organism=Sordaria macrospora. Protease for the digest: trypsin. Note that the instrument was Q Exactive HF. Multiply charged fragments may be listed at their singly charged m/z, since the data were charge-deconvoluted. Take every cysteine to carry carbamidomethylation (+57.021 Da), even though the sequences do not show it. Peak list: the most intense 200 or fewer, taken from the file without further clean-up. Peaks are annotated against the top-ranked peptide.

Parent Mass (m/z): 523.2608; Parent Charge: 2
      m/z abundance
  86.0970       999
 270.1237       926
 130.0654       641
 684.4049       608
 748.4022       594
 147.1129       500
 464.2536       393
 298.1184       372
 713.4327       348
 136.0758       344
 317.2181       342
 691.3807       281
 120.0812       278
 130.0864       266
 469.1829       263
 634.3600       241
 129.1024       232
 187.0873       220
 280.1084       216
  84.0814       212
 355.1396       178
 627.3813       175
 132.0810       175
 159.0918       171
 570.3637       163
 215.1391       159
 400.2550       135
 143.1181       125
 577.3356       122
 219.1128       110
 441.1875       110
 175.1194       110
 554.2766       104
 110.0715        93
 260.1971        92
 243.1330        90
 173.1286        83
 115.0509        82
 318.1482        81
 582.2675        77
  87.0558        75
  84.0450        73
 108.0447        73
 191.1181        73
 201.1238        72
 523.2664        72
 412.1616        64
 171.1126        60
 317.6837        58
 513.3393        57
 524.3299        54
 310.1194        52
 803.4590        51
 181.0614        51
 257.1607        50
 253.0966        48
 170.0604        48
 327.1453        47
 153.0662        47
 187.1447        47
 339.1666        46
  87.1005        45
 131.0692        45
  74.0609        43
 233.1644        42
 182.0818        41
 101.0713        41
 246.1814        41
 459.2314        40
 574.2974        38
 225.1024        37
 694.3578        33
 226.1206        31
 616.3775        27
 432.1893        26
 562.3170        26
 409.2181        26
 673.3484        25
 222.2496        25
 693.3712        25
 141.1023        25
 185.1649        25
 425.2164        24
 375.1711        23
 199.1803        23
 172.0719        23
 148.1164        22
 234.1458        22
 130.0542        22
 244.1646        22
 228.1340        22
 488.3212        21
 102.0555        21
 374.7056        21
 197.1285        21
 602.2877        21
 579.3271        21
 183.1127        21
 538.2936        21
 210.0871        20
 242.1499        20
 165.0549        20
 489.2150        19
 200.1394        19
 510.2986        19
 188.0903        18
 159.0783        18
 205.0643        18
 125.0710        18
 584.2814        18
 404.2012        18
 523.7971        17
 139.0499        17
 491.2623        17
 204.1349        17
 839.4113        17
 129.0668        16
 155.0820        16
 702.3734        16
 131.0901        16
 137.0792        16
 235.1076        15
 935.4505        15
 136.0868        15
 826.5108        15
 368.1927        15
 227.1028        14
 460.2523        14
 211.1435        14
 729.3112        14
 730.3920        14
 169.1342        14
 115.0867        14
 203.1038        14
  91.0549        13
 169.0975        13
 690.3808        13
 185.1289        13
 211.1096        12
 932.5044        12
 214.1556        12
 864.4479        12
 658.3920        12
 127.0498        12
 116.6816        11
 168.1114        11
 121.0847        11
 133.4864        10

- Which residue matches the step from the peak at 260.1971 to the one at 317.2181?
  The difference is 57.0210, which corresponds to glycine (G), residue mass 57.0215.

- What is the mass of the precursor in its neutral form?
  The m/z less the proton mass (1.00728), all multiplied by 2, is 1044.507 Da.

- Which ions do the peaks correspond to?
  a1 (84.0450), K-NH3 immonium (84.0814), L/I immonium (86.0970), internal-GG-CO (87.0558), L/I immonium 13C (87.1005), Q immonium (101.0713), internal-GG (115.0509), y1-H2O (129.1024), y1-NH3 (130.0864), y1-NH3 13C (131.0901), internal-GI-CO (143.1181), y1 (147.1129), y1 13C (148.1164), W immonium (159.0918), internal-GI (171.1126), internal-GGG (172.0719), internal-M(+15.99)G (205.0643), internal-GGI (228.1340), y2 (260.1971), a2 (270.1237), b2-H2O (280.1084), b2 (298.1184), y3 (317.2181), y6++ (317.6837), internal-GIM(+15.99) (318.1482), a3 (327.1453), b3 (355.1396), y8++ (374.7056), internal-GGIM(+15.99) (375.1711), y4-CH4SO (400.2550), b4 (412.1616), a5 (441.1875), y9-NH3++ (459.2314), y4 (464.2536), b5 (469.1829), precursor-CH4SO++ (491.2623), y5-CH4SO (513.3393), y6-CH4SO (570.3637), y5 (577.3356), b6 (582.2675), y7-CH4SO (627.3813), y6 (634.3600), y8-CH4SO (684.4049), y7 (691.3807), y8 (748.4022)

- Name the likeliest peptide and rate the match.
  (-17.03)-QWGGGIM(+15.99)GIK, 0.99

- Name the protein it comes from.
  60S ribosomal protein L8 (SMACR_03419, A0A8S8ZCL8), residues 235 to 244.

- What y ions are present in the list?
  y1, y2, y3, y4, y5, y6, y7 and y8.

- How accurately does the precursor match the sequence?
  The theoretical m/z is 523.2604, which gives an error of +0.8 ppm.

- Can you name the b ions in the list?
  b2, b3, b4, b5 and b6.